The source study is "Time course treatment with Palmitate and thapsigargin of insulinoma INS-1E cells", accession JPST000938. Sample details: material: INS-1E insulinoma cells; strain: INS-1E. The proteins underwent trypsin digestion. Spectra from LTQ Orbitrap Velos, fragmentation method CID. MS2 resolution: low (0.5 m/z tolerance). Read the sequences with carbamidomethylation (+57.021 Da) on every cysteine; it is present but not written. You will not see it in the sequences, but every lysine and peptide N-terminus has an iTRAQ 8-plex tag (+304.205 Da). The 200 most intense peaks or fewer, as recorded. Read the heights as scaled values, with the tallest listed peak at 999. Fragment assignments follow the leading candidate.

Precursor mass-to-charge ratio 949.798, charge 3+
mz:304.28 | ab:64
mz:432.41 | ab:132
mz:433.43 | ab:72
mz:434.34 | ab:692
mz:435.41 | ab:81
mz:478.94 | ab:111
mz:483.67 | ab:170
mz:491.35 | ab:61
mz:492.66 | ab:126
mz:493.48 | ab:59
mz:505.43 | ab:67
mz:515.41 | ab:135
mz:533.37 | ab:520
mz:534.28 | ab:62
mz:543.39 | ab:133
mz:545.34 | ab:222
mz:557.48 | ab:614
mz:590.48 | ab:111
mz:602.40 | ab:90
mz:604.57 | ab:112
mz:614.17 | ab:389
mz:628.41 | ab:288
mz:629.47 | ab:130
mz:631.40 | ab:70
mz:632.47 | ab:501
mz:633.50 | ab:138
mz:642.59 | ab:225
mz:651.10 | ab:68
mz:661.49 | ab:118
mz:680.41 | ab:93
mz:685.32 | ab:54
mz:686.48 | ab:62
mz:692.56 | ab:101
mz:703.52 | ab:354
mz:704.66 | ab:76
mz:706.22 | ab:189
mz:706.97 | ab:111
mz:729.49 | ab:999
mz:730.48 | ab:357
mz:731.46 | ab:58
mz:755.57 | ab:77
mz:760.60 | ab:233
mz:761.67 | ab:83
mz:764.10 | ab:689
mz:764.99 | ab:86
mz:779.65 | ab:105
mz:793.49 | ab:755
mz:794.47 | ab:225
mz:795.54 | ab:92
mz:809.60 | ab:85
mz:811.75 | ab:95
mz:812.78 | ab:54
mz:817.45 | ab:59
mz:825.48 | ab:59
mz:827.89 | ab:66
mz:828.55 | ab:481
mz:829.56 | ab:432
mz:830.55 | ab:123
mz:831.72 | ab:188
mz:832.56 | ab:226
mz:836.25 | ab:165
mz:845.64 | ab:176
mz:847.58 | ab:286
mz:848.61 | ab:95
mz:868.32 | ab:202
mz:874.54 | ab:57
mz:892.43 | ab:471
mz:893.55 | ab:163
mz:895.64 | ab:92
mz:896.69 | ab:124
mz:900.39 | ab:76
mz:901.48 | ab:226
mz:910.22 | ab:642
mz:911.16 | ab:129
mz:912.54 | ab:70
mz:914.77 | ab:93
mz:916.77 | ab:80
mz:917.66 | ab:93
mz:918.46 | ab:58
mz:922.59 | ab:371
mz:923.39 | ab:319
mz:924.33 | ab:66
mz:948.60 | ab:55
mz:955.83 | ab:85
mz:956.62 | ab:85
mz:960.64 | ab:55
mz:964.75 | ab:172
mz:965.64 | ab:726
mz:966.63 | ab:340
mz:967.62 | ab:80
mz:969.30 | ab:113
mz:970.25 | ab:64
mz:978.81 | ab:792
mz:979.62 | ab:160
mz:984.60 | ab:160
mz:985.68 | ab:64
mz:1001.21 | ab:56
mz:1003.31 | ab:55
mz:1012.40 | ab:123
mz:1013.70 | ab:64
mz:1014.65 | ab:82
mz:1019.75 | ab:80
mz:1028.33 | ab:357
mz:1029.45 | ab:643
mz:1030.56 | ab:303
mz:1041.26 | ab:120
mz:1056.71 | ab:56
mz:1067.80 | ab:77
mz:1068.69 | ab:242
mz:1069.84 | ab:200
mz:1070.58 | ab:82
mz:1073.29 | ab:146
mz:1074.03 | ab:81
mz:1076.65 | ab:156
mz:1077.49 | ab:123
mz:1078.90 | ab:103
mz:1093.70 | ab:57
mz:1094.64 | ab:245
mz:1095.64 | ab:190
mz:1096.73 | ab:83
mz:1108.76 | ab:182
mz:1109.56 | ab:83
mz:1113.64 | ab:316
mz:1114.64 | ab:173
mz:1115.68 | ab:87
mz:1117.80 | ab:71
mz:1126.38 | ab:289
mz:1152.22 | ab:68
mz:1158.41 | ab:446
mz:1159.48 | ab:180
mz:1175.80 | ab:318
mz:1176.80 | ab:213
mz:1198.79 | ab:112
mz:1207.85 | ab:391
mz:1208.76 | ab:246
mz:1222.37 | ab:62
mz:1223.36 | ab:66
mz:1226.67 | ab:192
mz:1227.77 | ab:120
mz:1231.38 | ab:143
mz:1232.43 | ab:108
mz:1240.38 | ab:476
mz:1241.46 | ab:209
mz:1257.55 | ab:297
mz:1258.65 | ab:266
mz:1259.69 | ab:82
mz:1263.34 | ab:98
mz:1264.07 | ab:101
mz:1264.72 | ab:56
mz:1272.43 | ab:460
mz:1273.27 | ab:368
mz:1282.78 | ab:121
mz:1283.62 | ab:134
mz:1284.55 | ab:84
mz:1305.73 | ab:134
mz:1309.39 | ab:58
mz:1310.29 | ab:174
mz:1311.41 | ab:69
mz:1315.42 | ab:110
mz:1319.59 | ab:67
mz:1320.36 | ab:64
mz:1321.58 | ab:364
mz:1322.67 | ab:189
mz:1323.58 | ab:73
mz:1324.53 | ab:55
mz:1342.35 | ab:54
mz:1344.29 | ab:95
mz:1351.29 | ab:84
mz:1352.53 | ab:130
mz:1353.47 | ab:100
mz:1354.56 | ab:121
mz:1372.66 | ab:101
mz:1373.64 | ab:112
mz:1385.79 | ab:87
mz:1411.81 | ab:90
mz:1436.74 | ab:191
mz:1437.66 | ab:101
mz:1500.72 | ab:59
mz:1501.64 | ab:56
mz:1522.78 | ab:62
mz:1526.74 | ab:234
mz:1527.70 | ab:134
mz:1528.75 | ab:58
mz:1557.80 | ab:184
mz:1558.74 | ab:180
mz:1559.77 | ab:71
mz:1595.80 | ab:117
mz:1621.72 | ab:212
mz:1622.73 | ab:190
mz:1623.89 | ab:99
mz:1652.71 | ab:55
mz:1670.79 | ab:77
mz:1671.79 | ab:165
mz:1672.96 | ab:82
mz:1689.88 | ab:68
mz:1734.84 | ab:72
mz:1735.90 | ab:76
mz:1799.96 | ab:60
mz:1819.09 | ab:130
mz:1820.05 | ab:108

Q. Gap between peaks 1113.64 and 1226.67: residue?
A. Difference 113.03, in line with leucine or isoleucine (L/I) (residue mass 113.08).

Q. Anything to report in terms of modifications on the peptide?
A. Yes, it carries oxidation on M18.

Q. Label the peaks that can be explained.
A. 304.28 (y2 +ER); 432.41 (y3 +Q); 545.34 (y4 +L); 692.56 (y5 +M[Oxidation]); 793.49 (y6 +T); 892.43 (y7 +V); 1029.45 (y8 +H); 1321.58 (y10 +YE); 1436.74 (y11 +D); 1621.72 (y13 +GQ); 811.75 (y13++); 1734.84 (y14 +L); 1001.21 (y16++ +HE); 1073.29 (y18++ +GS); 1108.76 (y19++ +A); 1207.85 (y21++ +VV); 434.34 (b1 +E); 533.37 (b2 +V); 632.47 (b3 +V); 703.52 (b4 +A); 760.60 (b5 +G); 847.58 (b6 +S); 984.60 (b7 +H); 1113.64 (b8 +E); 557.48 (b8++); 1226.67 (b9 +L); 614.17 (b9++); 1283.62 (b10 +G); 642.59 (b10++); 1411.81 (b11 +Q); 1526.74 (b12 +D); 764.10 (b12++); 1689.88 (b13 +Y); 845.64 (b13++); 910.22 (b14++ +E); 978.81 (b15++ +H); 1028.33 (b16++ +V); 1078.90 (b17++ +T); 1152.22 (b18++ +M[Oxidation]); 1272.43 (b20++ +LQ); 874.54 (y7-H2O); 505.43 (a2); 515.41 (b2-H2O or y8++); 1158.41 (y9 or y20++); 435.41 (b1 isotope); 534.28 (b2 isotope); 633.50 (b3 isotope); 704.66 (b4 isotope); 761.67 (b5 isotope); 794.47 (y6 isotope); 848.61 (b6 isotope); 893.55 (y7 isotope); 985.68 (b7 isotope); 1030.56 (y8 isotope); 1114.64 (b8 isotope); 1227.77 (b9 isotope); 1284.55 (b10 isotope); 1322.67 (y10 isotope); 1437.66 (y11 isotope); 1527.70 (b12 isotope); 1622.73 (y13 isotope); 1735.90 (y14 isotope)

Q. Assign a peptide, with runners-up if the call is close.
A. EVVAGSHELGQDYEHVTM[Oxidation]LQER (confidence 99%)

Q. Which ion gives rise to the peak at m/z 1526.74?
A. m/z 1526.74 is identified as b12, representing the first 12 residues (EVVAGSHELGQD), charge 1+.

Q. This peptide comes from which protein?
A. Spectrin beta chain (Sptbn1, A6JQC5, Rattus norvegicus), residues 1718 to 1739.

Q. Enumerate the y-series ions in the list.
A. y2, y3, y4, y5, y6, y7, y8, y10, y11, y13, y14, y16, y18, y19 and y21.

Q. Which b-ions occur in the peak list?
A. b1, b2, b3, b4, b5, b6, b7, b8, b9, b10, b11, b12, b13, b14, b15, b16, b17, b18 and b20.